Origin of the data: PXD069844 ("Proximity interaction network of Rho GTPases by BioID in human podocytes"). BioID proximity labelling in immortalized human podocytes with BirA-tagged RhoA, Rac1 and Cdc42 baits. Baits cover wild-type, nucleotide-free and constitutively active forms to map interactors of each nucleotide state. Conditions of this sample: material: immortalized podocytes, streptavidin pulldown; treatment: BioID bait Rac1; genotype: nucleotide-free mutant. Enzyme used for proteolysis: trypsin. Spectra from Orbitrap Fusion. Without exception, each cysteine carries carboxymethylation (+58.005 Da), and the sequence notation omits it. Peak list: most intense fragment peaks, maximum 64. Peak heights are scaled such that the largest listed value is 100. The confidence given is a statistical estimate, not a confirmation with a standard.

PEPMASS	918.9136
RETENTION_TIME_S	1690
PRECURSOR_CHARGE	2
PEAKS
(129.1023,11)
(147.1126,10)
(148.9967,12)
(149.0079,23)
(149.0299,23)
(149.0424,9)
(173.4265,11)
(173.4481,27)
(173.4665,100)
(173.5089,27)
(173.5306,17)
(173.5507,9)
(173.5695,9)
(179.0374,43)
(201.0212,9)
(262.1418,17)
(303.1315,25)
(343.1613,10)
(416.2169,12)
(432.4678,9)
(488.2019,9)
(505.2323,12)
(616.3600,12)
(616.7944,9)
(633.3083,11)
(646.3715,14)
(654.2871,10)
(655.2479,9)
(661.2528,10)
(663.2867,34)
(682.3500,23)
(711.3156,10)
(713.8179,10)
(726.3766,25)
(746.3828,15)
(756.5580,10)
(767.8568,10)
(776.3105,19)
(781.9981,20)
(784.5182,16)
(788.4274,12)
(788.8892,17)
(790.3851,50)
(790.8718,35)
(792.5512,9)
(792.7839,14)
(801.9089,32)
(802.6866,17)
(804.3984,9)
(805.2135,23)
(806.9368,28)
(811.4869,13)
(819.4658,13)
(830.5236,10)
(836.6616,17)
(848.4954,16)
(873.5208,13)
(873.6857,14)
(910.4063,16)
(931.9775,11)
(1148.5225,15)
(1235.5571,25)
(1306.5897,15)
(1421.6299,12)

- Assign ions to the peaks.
  147.1126 is y1 +K, 262.1418 is y2 +D, 505.2323 is y4 +QD, 804.3984 is y7 +GNK, 1148.5225 is y10 +ENT, 1235.5571 is y11 +S, 1306.5897 is y12 +A, 1421.6299 is y13 +D, 711.3156 is y13²⁺, 767.8568 is y14²⁺ +L, 303.1315 is b3 +STN, 416.2169 is b4 +L, 129.1023 is y1-H2O, 488.2019 is y4-NH3, 910.4063 is prec-NH3²⁺

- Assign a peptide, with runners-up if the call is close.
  {"STNLDASENTGNKQDDK": "secure, 99%"}

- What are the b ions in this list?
  b3 and b4.

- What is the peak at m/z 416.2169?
  m/z 416.2169 = b4; the first 4 residues (STNL), charge 1+.

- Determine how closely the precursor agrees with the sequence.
  The expected m/z is 918.9139, making the error -0.4 ppm.

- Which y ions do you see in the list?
  y1, y2, y4, y7, y10, y11, y12, y13 and y14.